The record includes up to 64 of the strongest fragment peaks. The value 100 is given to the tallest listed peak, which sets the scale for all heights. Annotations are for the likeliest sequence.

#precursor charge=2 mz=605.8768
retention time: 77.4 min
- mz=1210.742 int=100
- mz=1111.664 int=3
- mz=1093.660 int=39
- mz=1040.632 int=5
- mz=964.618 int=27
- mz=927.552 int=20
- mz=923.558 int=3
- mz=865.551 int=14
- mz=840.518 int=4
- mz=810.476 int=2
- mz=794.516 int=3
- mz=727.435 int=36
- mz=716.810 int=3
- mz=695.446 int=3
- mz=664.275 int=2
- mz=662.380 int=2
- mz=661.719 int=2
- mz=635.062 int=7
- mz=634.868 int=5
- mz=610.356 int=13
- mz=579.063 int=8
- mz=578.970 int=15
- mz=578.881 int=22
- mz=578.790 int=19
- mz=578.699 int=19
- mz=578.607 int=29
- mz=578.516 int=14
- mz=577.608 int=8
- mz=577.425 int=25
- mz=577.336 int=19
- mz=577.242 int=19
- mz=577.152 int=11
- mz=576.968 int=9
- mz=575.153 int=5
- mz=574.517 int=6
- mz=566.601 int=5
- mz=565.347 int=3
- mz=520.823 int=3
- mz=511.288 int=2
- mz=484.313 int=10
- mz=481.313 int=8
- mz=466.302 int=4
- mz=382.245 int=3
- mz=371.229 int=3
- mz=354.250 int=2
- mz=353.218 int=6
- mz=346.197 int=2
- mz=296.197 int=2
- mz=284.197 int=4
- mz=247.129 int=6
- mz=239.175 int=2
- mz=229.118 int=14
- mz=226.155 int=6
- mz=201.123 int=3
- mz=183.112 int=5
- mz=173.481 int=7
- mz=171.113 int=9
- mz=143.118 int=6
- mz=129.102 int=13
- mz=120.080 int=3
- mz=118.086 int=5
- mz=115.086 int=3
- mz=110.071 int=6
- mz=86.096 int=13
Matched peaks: y1 +V at 118.086; y2 +E at 247.129; y3 +V at 346.197; y7 at 727.435; y8 +L at 840.518; y9 +S at 927.552; y10 +I at 1040.632; y10++ at 520.823; y11 +A at 1111.664; b2 +VA at 171.113; b3 +I at 284.197; b4 +S at 371.229; b5 +L at 484.313; b9 at 865.551; b10 +V at 964.618; b11 +E at 1093.660; y2-H2O at 229.118; b4-H2O at 353.218; b5-H2O at 466.302; a2 at 143.118; precursor at 1210.742; internal-PKGV at 382.245; internal-PKGVV at 481.313; internal-PKGVVE at 610.356; imm. L/I at 86.096
Assignment: VAISLPKGVVEV 99%
Chemical formula: C56H99N13O16
Precursor error: +4.8 ppm
Matched intensity: 53%
Bond coverage: 8 of 11
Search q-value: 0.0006
From protein: Serpin H1 (SERPINH1, P50454)
Protein positions: 302-313
Neutral mass: 1209.739 Da

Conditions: Source species: Homo sapiens. No protease was used to prepare these peptides. Instrument used: Orbitrap Fusion.